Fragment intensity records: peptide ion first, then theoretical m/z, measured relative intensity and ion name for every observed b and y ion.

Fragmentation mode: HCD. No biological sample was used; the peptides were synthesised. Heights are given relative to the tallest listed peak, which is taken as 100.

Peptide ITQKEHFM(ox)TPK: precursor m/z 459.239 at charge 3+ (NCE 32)
- moz 147.113; abundance 9; ann y1
- moz 215.139; abundance 14; ann b2
- moz 244.166; abundance 46; ann y2
- moz 345.213; abundance 12; ann y3
- moz 388.692; abundance 6; ann y6²⁺
- moz 453.213; abundance 3; ann y7²⁺
- moz 492.249; abundance 10; ann y4
- moz 516.253; abundance 2; ann b8²⁺
- moz 517.260; abundance 29; ann y8²⁺
- moz 566.776; abundance 1; ann b9²⁺
- moz 581.290; abundance 10; ann y9²⁺
- moz 631.814; abundance 100; ann y10²⁺
- moz 639.317; abundance 20; ann y5
- moz 737.394; abundance 2; ann b6
- moz 776.376; abundance 20; ann y6
- moz 905.419; abundance 18; ann y7
- moz 1033.514; abundance 14; ann y8

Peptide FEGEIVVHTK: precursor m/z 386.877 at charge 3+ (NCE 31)
- moz 147.113; abundance 10; ann y1
- moz 193.113; abundance 4; ann y3²⁺
- moz 242.648; abundance 6; ann y4²⁺
- moz 248.160; abundance 47; ann y2
- moz 277.118; abundance 46; ann b2
- moz 292.182; abundance 10; ann y5²⁺
- moz 334.140; abundance 16; ann b3
- moz 348.724; abundance 6; ann y6²⁺
- moz 385.219; abundance 86; ann y3
- moz 441.756; abundance 2; ann y8²⁺
- moz 463.182; abundance 21; ann b4
- moz 484.288; abundance 91; ann y4
- moz 576.266; abundance 3; ann b5
- moz 583.356; abundance 100; ann y5
- moz 696.440; abundance 39; ann y6
- moz 825.483; abundance 3; ann y7
- moz 882.504; abundance 5; ann y8

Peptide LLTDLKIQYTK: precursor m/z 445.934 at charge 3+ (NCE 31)
- moz 147.113; abundance 27; ann y1
- moz 227.175; abundance 24; ann b2
- moz 248.160; abundance 18; ann y2
- moz 390.734; abundance 12; ann y6²⁺
- moz 411.224; abundance 17; ann y3
- moz 447.276; abundance 50; ann y7²⁺
- moz 504.790; abundance 23; ann y8²⁺
- moz 539.282; abundance 17; ann y4
- moz 544.821; abundance 2; ann b9²⁺
- moz 555.314; abundance 100; ann y9²⁺
- moz 611.856; abundance 31; ann y10²⁺
- moz 652.366; abundance 45; ann y5
- moz 684.429; abundance 2; ann b6
- moz 780.461; abundance 28; ann y6
- moz 893.545; abundance 12; ann y7
- moz 1008.572; abundance 7; ann y8
- moz 1109.620; abundance 2; ann y9

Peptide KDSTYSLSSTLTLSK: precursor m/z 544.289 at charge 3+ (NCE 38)
- moz 147.113; abundance 100; ann y1
- moz 234.145; abundance 77; ann y2
- moz 244.129; abundance 40; ann b2
- moz 298.140; abundance 7; ann b5²⁺
- moz 331.161; abundance 33; ann b3
- moz 341.656; abundance 3; ann b6²⁺
- moz 347.229; abundance 43; ann y3
- moz 375.224; abundance 7; ann y7²⁺
- moz 432.209; abundance 17; ann b4
- moz 448.277; abundance 67; ann y4
- moz 561.361; abundance 37; ann y5
- moz 595.272; abundance 23; ann b5
- moz 662.408; abundance 33; ann y6
- moz 682.304; abundance 47; ann b6
- moz 749.440; abundance 33; ann y7
- moz 795.388; abundance 17; ann b7
- moz 836.472; abundance 50; ann y8
- moz 949.556; abundance 3; ann y9

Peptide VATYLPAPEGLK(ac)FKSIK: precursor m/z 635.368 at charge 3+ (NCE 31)
- moz 147.113; abundance 5; ann y1
- moz 171.113; abundance 14; ann b2
- moz 260.197; abundance 2; ann y2
- moz 272.160; abundance 7; ann b3
- moz 347.229; abundance 5; ann y3
- moz 435.224; abundance 2; ann b4
- moz 475.324; abundance 2; ann y4
- moz 481.805; abundance 3; ann y8²⁺
- moz 546.327; abundance 2; ann y9²⁺
- moz 548.308; abundance 2; ann b5
- moz 594.853; abundance 100; ann y10²⁺
- moz 622.392; abundance 6; ann y5
- moz 630.372; abundance 14; ann y11²⁺
- moz 678.898; abundance 86; ann y12²⁺
- moz 735.440; abundance 25; ann y13²⁺
- moz 792.498; abundance 5; ann y6
- moz 816.972; abundance 3; ann y14²⁺
- moz 867.495; abundance 5; ann y15²⁺
- moz 903.014; abundance 3; ann y16²⁺
- moz 905.582; abundance 2; ann y7
- moz 962.603; abundance 11; ann y8
- moz 1091.646; abundance 4; ann y9
- moz 1188.699; abundance 26; ann y10
- moz 1259.736; abundance 4; ann y11
- moz 1356.789; abundance 16; ann y12

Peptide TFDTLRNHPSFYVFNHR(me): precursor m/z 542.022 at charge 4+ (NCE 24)
- moz 249.123; abundance 2; ann b2
- moz 294.156; abundance 2; ann y4²⁺
- moz 326.194; abundance 1; ann y2
- moz 394.201; abundance 5; ann y9³⁺
- moz 440.236; abundance 5; ann y3
- moz 493.246; abundance 2; ann b8²⁺
- moz 542.272; abundance 100; ann y8²⁺
- moz 587.305; abundance 6; ann y4
- moz 590.799; abundance 6; ann y9²⁺
- moz 601.313; abundance 3; ann y14³⁺
- moz 639.655; abundance 21; ann y15³⁺
- moz 658.823; abundance 3; ann b11²⁺
- moz 659.328; abundance 1; ann y10²⁺
- moz 686.373; abundance 2; ann y5
- moz 688.678; abundance 7; ann y16³⁺
- moz 740.354; abundance 9; ann b12²⁺
- moz 789.889; abundance 7; ann b13²⁺
- moz 863.423; abundance 1; ann b14²⁺
- moz 985.485; abundance 2; ann b8